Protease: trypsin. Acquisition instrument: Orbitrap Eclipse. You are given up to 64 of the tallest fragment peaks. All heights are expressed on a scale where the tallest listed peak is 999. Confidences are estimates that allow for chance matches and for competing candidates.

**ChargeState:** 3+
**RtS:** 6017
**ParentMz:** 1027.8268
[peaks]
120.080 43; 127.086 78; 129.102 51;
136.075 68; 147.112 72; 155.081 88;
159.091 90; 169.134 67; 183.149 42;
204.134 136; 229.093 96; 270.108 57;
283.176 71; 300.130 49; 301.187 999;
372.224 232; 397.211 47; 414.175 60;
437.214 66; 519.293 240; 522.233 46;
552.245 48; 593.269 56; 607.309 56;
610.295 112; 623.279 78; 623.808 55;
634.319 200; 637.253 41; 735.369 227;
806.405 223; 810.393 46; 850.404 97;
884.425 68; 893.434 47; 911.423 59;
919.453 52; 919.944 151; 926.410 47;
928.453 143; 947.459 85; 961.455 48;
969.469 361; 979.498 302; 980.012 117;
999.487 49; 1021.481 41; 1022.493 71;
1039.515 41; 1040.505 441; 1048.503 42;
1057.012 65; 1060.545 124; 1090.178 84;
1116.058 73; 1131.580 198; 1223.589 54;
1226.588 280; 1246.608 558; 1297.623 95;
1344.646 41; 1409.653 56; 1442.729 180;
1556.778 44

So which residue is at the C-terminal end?
K (lysine).

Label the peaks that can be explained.
y1 (147.112), y2 (204.134), y3 (301.187), y4 (372.224), y5 (519.293), y6 (634.319), y7 (735.369), y8 (806.405), y9 (969.469), y10 (1040.505), y11 (1226.588), y12 (1297.623), b2 (155.081), b4 (397.211), b8 (810.393), b9 (947.459), b10 (1060.545), b11 (1131.580), b12 (1246.608), b12++ (623.808), b14 (1442.729), b15 (1556.778), b18++ (928.453), b20++ (1057.012), y1-H2O (129.102), y3-H2O (283.176), y10-H2O (1022.493), b6-NH3 (607.309), b17-NH3++ (884.425), b18-H2O++ (919.453), b18-NH3++ (919.944), b20-NH3++ (1048.503), a2 (127.086), NN internal (229.093), NNA internal (300.130), NNNA internal (414.175), LADH internal (437.214), PVNNNA internal (610.295), imm F (120.080), imm Y (136.075), imm W (159.091)

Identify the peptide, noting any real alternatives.
* GPIENLADHLADPVNNNAWAYATN[+0.9840]FAPGK 0.99